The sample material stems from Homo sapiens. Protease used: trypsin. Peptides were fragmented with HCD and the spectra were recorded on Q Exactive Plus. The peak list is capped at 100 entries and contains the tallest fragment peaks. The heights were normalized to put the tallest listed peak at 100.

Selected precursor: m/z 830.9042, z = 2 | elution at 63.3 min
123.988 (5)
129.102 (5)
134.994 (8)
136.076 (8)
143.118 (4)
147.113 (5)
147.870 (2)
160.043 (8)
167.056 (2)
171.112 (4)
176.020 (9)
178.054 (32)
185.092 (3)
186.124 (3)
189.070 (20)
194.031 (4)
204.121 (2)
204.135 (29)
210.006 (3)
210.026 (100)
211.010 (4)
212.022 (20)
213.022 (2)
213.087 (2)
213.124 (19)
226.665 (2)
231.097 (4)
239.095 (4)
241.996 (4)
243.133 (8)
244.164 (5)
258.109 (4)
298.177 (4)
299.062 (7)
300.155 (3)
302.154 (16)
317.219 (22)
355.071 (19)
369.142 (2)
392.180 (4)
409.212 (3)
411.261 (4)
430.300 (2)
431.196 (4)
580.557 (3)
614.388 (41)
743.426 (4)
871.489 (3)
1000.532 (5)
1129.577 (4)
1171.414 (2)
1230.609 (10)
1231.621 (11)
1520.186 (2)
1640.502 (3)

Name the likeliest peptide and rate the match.
MGLETEEQEPSIIGK (probable, 90%)

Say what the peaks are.
614.388 = y6; 204.135 = y2; 317.219 = y3; 189.070 = b2; 302.154 = b3; 129.102 = y1-H2O; 1000.532 = y9; 147.113 = y1; 298.177 = int. PSI; 431.196 = b4; 743.426 = y7; 411.261 = int. PSII; 1129.577 = y10; 871.489 = y8; 300.155 = int. GLE; 186.124 = y2-H2O; 430.300 = y4

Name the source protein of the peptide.
Protein-glutamine gamma-glutamyltransferase E (TGM3, Q08188), residues 472 to 486.

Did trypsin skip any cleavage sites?
Zero missed sites.

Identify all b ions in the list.
b2, b3 and b4.